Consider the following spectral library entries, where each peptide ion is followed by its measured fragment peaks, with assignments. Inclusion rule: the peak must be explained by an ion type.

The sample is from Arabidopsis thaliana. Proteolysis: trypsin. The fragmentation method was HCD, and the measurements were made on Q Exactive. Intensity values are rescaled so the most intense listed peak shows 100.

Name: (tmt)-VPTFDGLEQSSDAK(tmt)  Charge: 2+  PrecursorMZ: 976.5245
'171.112': 3 [internal GL]
'230.170': 100 [tag ion]
'301.243': 64 [a1+]
'329.238': 92 [b1+]
'376.275': 19 [y1+]
'447.312': 51 [y2+]
'461.204': 7 [internal PTFD]
'527.342': 5 [b3+]
'562.337': 6 [y3+]
'649.372': 10 [y4+]
'674.406': 4 [b4+]
'736.403': 20 [y5+]
'789.434': 25 [b5+]
'812.404': 9 [y13++]
'846.452': 5 [b6+]
'847.441': 9 [y6-NH3+]
'864.459': 17 [y6+]
'959.539': 6 [b7+]
'967.522': 7 [precursor-H2O++]
'968.011': 7 [precursor-NH3++]
'993.502': 17 [y7+]
'1088.578': 6 [b8+]
'1106.598': 5 [y8+]
'1163.609': 33 [y9+]
'1278.637': 9 [y10+]
'1425.714': 5 [y11+]
'1505.734': 8 [b12+]
'1623.804': 22 [y13+]
Confidence in the match: firm